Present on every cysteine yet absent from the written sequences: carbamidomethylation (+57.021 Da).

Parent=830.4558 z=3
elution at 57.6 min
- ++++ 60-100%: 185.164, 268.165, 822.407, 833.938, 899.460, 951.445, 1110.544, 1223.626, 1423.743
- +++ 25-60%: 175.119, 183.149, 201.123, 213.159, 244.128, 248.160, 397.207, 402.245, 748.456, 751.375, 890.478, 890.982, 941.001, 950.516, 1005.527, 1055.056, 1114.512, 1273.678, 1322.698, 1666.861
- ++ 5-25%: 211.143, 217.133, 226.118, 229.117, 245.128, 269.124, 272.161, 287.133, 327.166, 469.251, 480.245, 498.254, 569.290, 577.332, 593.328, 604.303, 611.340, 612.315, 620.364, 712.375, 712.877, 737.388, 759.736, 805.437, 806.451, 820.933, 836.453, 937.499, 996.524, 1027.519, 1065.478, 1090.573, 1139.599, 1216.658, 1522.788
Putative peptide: VLPAVETLGSVTVICSDKTGTLTK
Conf.: 0.99
PTMs: only the fixed ones | Molecular formula: C108H189N27O37S | Matched intensity: 58% | Cleavages seen: 15 of 23 | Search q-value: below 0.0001 | Protein match: Cation-transporting P-type ATPase N-terminal domain-containing protein (PHATRDRAFT_23629, B7GCD8) | Location: 348-371 | Neutral mass: 2488.346 Da
Peak labels: 183.149 (int(LP-CO)); 185.164 (a2); 201.123 (int(VT)); 211.143 (int(LP)); 213.159 (b2); 229.117 (int(VE)); 244.128 (int(DK)); 248.160 (y2); 268.165 (int(PAV)); 272.161 (int(TLG)); 397.207 (int(PAVE)); 498.254 (int(PAVET)); 611.340 (int(PAVETL)); 612.315 (y11++); 620.364 (y6); 712.375 (y13++); 712.877 (y13++ isotope); 748.456 (y7); 759.736 (y22+++); 833.938 (y16++); 890.478 (y17++); 890.982 (y17++ isotope); 941.001 (y18++); 950.516 (y9); 996.524 (y19-H2O++); 1005.527 (y19++); 1055.056 (y20++); 1090.573 (y21++); 1110.544 (y10); 1223.626 (y11); 1322.698 (y12); 1423.743 (y13); 1666.861 (y16)
Likely interfering peptide: FPLNDCGYYDKYEAFSDINR, charge 3, m/z 829.70; its peaks: 175.119 (y1); 245.128 (b2); 402.245 (y3); 604.303 (y5); 751.375 (y6); 822.407 (y7); 951.445 (y8); 1114.512 (y9)

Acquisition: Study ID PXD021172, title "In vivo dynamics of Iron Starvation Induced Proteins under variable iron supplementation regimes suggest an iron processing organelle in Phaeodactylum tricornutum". Derived from Phaeodactylum tricornutum. Cells grown in Mf medium, then 3 days iron-deficient ± 1 µM Ga(III)-DFCH; sonication with digitonin, acetone precipitation, trypsin digestion, ZipTip desalting; nanoLC C18 50 cm, 2 h gradient, Q Exactive Plus, HCD Top20 DDA. Sample conditions: material: cells. Proteins were cut into peptides with trypsin. MS instrument: Q Exactive Plus.